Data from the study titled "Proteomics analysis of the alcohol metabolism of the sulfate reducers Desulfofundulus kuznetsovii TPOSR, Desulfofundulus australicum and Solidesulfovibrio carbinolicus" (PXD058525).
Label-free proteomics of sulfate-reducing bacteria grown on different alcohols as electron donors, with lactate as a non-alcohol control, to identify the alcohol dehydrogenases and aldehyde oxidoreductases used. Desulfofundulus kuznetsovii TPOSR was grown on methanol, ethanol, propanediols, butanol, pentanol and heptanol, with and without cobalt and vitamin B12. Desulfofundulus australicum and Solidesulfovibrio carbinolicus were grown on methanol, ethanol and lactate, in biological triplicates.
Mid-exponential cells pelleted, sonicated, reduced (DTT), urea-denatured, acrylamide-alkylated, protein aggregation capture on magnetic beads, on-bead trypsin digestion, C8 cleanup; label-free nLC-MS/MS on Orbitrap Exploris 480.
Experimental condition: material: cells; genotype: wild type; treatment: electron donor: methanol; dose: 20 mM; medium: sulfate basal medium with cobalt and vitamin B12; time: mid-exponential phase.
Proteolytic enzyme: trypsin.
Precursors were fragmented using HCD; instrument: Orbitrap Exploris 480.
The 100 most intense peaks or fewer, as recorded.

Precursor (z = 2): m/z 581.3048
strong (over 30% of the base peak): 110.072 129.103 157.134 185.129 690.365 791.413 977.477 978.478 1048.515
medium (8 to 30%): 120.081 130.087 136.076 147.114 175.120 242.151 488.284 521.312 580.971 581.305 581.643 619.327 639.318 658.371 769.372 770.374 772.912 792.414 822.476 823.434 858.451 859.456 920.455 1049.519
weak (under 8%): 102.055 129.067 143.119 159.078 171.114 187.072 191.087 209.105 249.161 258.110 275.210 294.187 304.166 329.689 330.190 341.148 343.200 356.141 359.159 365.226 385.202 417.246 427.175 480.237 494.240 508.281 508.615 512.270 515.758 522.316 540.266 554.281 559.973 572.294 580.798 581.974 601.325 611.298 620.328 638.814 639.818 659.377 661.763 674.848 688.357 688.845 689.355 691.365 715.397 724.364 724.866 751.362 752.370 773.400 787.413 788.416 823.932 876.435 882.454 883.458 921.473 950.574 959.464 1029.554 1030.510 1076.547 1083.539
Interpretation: IAGETAMALER (confidence 99%)
Elemental formula: C48H84N14O17S
Error: +7.8 ppm
Matched intensity: 55%
Backbone bonds with an ion: 10 of 10
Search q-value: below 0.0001
Source protein: Methyl-accepting chemotaxis protein (C3Y92_02565, A0A4P6HY14)
Precursor neutral mass: 1160.595 Da
Residues the ladder does not order: none
Labelled peaks:
imm(E) 102.06
internal AG 129.07
a2 157.13
internal GE-CO 159.08
y1 175.12
b2 185.13
internal GE 187.07
b3 242.15
internal AGE 258.11
y2 304.17
internal AGET 359.16
y3 417.25
y9-H2O 2+ 480.24
y4 488.28
y10-H2O 2+ 515.76
precursor-H2O 2+ 572.29
precursor 2+ 581.31
y5 619.33
y5 isotope 620.33
y6 690.37
y6 isotope 691.37
y7-H2O 773.40
y7 791.41
y7 isotope 792.41
b9 858.45
b9 isotope 859.46
y8 920.46
y9-H2O 959.46
y9 977.48
y9 isotope 978.48
y10-H2O 1030.51
y10 1048.52
y10 isotope 1049.52